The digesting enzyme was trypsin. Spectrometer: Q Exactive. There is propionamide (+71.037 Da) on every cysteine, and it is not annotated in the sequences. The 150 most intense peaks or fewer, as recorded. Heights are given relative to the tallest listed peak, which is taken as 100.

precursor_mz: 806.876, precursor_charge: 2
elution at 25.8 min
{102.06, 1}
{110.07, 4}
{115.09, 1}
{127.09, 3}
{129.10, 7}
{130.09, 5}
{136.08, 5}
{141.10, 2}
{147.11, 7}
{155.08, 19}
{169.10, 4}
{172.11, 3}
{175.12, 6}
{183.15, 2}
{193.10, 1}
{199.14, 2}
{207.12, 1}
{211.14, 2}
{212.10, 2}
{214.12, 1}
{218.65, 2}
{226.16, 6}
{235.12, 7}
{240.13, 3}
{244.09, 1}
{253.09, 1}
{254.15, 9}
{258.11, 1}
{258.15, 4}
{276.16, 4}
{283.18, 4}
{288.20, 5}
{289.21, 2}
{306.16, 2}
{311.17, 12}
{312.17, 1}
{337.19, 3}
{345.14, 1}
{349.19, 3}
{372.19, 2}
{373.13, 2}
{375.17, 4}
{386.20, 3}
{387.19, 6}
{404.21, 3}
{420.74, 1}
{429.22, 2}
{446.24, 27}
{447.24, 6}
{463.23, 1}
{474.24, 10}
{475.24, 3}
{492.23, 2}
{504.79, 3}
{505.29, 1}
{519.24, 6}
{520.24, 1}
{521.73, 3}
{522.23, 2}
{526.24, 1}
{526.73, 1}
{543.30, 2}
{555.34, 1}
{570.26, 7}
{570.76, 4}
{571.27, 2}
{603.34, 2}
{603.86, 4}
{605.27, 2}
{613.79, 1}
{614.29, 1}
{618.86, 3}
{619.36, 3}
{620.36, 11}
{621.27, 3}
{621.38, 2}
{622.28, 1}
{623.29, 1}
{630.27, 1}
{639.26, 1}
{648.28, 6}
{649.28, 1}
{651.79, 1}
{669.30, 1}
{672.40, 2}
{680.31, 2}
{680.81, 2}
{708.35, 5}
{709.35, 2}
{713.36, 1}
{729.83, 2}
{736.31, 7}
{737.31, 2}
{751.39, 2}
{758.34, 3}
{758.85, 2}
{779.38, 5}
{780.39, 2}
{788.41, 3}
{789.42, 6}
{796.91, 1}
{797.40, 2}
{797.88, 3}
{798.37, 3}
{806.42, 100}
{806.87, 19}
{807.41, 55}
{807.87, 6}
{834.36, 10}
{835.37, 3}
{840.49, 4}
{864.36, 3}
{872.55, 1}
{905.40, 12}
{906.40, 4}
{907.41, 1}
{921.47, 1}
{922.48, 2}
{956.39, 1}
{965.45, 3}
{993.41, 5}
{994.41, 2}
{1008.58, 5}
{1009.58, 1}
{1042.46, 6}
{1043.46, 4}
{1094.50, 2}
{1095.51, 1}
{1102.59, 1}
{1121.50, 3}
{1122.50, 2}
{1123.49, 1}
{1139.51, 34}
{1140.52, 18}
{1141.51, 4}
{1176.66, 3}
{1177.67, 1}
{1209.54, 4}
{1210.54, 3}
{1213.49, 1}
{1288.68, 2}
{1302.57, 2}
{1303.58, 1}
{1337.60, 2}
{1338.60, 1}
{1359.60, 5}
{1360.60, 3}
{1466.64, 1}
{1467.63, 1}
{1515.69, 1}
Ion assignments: y1 +K 147.11, y2 +E 276.16, y3 +Q 404.21, y4 +D 519.24, y5 +E 648.28, y6 +W 834.36, y7 +A 905.40, y8 +H 1042.46, y8(2+) 521.73, y9 +P 1139.51, y9(2+) 570.26, y10 +Y 1302.57, y10(2+) 651.79, y11 +G 1359.60, y12(2+) +V 729.83, y13 +G 1515.69, y13(2+) 758.34, b2 +PG 155.08, b3 +V 254.15, b4 +G 311.17, b5 +Y 474.24, b7 +PH 708.35, b8 +A 779.38, b10 +WE 1094.50, b11 +D 1209.54, b11(2+) 605.27, b12 +Q 1337.60, b12(2+) 669.30, b13 +E 1466.64, y1-H2O 129.10, y1-NH3 130.09, y2-H2O 258.15, y3-H2O 386.20, y3-NH3 387.19, y9-H2O 1121.50, a2 127.09, a3 226.16, a4 283.18, a5 446.24, a8 751.39, precursor(2+) 806.87, int(PH-CO) 207.12, int(GVG) 214.12, int(PH) 235.12, int(DQ) 244.09, int(QE) 258.11, int(PHA) 306.16, int(EDQ) 373.13, int(PHAW) 492.23, int(PHAWED) 736.31, imm(E) 102.06, imm(H) 110.07, imm(Y) 136.08, b4 isotope 312.17, a5 isotope 447.24, b5 isotope 475.24, y4 isotope 520.24, y8(2+) isotope 522.23, y9(2+) isotope 570.76, y5 isotope 649.28, b7 isotope 709.35, int(PHAWED) isotope 737.31, y13(2+) isotope 758.85, b8 isotope 780.39, y6 isotope 835.37, y7 isotope 906.40, y7 2nd isotope 907.41, y8 isotope 1043.46, b10 isotope 1095.51, y9-H2O isotope 1122.50, y9-H2O 2nd isotope 1123.49, y9 isotope 1140.52, y9 2nd isotope 1141.51, b11 isotope 1210.54, y10 isotope 1303.58, b12 isotope 1338.60, y11 isotope 1360.60
Likeliest peptide: PGVGYPHAWEDQEK
Certainty: high
PTMs: none
Theoretical neutral mass: 1611.7318 Da
Share of listed intensity explained: 54%
Backbone bonds with an ion: 13 of 13
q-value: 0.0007